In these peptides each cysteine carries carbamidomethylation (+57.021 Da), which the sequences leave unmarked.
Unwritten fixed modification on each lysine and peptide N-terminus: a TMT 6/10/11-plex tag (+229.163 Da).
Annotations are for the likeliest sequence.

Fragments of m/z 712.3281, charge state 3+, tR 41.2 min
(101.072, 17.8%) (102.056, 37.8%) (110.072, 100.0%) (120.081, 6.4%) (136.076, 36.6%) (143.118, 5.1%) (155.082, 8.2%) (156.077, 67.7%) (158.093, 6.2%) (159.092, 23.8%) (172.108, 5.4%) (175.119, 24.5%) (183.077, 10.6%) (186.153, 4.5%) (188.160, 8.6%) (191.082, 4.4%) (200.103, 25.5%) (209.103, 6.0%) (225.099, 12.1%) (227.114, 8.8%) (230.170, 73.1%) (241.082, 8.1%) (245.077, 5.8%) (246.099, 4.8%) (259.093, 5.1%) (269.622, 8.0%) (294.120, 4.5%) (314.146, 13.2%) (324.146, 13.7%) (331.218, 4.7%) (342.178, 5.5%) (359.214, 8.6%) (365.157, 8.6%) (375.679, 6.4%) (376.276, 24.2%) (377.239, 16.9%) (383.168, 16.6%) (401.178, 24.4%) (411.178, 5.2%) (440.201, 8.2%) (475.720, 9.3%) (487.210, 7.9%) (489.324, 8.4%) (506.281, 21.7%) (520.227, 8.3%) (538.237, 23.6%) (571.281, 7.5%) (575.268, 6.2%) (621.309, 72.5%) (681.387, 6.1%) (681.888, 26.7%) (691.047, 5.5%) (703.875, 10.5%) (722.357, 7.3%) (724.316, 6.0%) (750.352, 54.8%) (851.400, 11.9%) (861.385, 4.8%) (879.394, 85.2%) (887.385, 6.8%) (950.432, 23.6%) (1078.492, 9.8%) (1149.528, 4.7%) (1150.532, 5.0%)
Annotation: y1 at 156.077 | y2 at 227.114 | y3 at 314.146 | y4 at 401.178 | y5 at 538.237 | y5^2 at 269.622 | y6 at 724.316 | y7 at 887.385 | b1 at 377.239 | b2 at 506.281 | b3 at 621.309 | b4 at 750.352 | b5 at 879.394 | b6 at 950.432 | b7 at 1078.492 | b8 at 1149.528 | y2-H2O at 209.103 | y4-H2O at 383.168 | y5-H2O at 520.227 | b5-H2O at 861.385 | a4 at 722.357 | a5 at 851.400 | int(AQ-CO) at 172.108 | int(AQ) at 200.103 | int(HS) at 225.099 | int(EE-H2O) at 241.082 | int(ED) at 245.077 | int(EE) at 259.093 | int(WH) at 324.146 | int(WHS) at 411.178 | int(YWH) at 487.210 | Imm-Q at 101.072 | Imm-E at 102.056 | Imm-H at 110.072 | Imm-F at 120.081 | Imm-Y at 136.076 | Imm-W at 159.092 | intact tag at 230.170 | b8+i at 1150.532
Interpretation: FEDEEAQAVYWHSSAH (99%)
Chemical formula: C93[13C]4H132N23[15N]O31
Theoretical neutral mass: 2133.9595 Da
Share of listed intensity explained: 80%
Bond coverage: 15 of 15
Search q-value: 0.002
From protein: Threonine--tRNA ligase 1, cytoplasmic (Tars1, Q9D0R2)
Position in protein: 143-158
Protein's organism: Mus musculus
Measured neutral mass: 2133.962 Da
Order taken from the database: none

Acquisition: The origin of the sample is Mus musculus. Experimental condition: strain: C57BL/6 background; material: tibialis anterior muscle; health: mixed: healthy and Duchenne muscular dystrophy models; multiplexed genotypes: wild type, mdx, mdx52 (3 mice each); fraction: IEF fraction 45. The proteins had been digested by trypsin. Fragmentation by HCD; spectra measured on Q Exactive.